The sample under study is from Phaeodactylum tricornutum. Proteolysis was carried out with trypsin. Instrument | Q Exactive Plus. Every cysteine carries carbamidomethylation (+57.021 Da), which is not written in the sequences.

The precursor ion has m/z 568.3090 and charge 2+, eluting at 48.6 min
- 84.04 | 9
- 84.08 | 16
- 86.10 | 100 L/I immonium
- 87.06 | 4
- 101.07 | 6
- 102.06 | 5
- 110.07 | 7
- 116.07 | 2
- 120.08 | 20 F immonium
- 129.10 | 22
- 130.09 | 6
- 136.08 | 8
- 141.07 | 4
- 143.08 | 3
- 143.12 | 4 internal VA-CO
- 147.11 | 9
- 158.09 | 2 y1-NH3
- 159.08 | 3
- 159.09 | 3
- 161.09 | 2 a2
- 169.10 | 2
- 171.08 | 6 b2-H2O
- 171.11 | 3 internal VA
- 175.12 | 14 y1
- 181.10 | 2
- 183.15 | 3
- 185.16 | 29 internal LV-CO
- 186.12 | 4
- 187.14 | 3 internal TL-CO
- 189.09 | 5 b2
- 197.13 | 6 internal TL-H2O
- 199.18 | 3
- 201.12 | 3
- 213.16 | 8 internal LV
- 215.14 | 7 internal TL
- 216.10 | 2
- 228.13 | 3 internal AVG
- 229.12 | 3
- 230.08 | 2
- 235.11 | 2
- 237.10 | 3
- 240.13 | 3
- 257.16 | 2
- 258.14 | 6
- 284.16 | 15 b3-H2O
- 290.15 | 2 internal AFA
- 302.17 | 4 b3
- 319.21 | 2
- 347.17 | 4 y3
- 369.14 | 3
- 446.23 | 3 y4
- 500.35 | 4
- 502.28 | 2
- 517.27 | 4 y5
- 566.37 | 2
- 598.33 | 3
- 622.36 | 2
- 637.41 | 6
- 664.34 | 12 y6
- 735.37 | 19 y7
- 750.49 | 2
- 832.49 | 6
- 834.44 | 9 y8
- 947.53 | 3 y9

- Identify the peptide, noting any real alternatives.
  1) STLVAFAVGDR, probability 99%

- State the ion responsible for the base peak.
  It is L/I immonium at m/z 86.10: the immonium ion of leucine or isoleucine.